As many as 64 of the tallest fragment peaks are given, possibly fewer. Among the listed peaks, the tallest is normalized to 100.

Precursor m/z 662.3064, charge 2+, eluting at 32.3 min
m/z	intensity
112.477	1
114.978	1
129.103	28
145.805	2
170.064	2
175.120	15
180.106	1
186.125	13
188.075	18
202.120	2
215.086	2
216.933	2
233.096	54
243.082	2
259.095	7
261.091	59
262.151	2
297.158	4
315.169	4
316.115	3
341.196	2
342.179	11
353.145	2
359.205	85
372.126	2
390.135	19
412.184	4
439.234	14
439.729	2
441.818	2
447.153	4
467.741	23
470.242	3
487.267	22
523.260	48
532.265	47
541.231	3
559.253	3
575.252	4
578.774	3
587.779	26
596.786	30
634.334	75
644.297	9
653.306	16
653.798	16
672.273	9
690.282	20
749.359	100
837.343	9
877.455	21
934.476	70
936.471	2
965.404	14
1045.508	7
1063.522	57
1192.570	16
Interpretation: MEEGKDFQPSR - 99%
PTMs: none
Theoretical neutral mass: 1322.5925 Da
Precursor error: +4.3 ppm
Explained intensity: 91%
Source protein: Coatomer subunit beta' (COPB2, P35606)
Position in protein: 836-846
Taxon: Homo sapiens
Assigned peaks: y1 at 175.120, y2 at 262.151, y3 at 359.205, y4 at 487.267, y5 at 634.334, y6 at 749.359, y7 at 877.455, y7(2+) at 439.234, y8 at 934.476, y8(2+) at 467.741, y9 at 1063.522, y9(2+) at 532.265, y10 at 1192.570, y10(2+) at 596.786, b2 at 261.091, b3 at 390.135, b4 at 447.153, b5 at 575.252, b6 at 690.282, b7 at 837.343, b8 at 965.404, y3-H2O at 341.196, y3-NH3 at 342.179, y4-NH3 at 470.242, y9-H2O at 1045.508, y9-H2O(2+) at 523.260, y10-H2O(2+) at 587.779, b2-H2O at 243.082, b3-H2O at 372.126, b6-H2O at 672.273, a2 at 233.096, prec-H2O(2+) at 653.306, prec-NH3(2+) at 653.798, int. GK at 186.125, int. EE at 259.095, int. EGK-H2O at 297.158, int. EGK at 315.169, int. EEG at 316.115

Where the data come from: Taxon: Homo sapiens. Peptide fragmentation: HCD.